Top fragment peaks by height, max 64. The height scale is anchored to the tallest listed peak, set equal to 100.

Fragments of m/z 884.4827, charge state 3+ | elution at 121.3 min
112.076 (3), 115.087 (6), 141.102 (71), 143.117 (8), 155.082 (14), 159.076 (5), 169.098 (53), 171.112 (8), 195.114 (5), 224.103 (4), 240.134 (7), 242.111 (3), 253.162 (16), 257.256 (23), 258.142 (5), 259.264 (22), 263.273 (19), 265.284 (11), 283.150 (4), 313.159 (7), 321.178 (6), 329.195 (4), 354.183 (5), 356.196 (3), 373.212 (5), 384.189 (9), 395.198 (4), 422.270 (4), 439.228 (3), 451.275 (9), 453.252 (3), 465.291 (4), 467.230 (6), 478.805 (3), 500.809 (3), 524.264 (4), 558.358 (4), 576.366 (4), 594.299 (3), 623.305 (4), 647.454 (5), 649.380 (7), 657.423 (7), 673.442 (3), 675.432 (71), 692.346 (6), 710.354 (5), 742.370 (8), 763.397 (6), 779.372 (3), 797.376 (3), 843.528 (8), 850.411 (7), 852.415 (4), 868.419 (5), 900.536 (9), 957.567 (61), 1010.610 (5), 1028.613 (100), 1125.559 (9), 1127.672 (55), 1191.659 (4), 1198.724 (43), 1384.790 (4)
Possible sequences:
- [+304.2071]-LASVPAGGAVAVSAAPGSAAPAASSAPAA 90%
Modified residues: a TMTpro tag on the N-terminus | Chemical formula: C109[13C]7H192N30[15N]2O38 | Calculated mass: 2650.4251 Da | Precursor error: +0.4 ppm | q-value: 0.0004 | Source protein: Large ribosomal subunit protein P2 (Rplp2, G3I3H2) | Protein positions: 62-90 | Termini: one end was not made by the enzyme
Peak assignments: 258.142 [y3+]; 742.370 [y9+]; 1125.559 [y14+]; 576.366 [b3+]; 675.432 [b4+]; 843.528 [b6+]; 900.536 [b7+]; 957.567 [b8+]; 1028.613 [b9+]; 1127.672 [b10+]; 1198.724 [b11+]; 1384.790 [b13+]; 240.134 [y3-H2O+]; 558.358 [b3-H2O+]; 657.423 [b4-H2O+]; 1010.610 [b9-H2O+]; 141.102 [int PA-CO]; 143.117 [int AV-CO]; 155.082 [int PG]; 159.076 [int AS]; 169.098 [int PA]; 171.112 [int AV]; 224.103 [int PGS-H2O]; 242.111 [int PGS]; 384.189 [int PGSAA]

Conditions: The sample originates from Cricetulus griseus. Proteins were proteolysed with trypsin. The measurements were made on timsTOF Pro.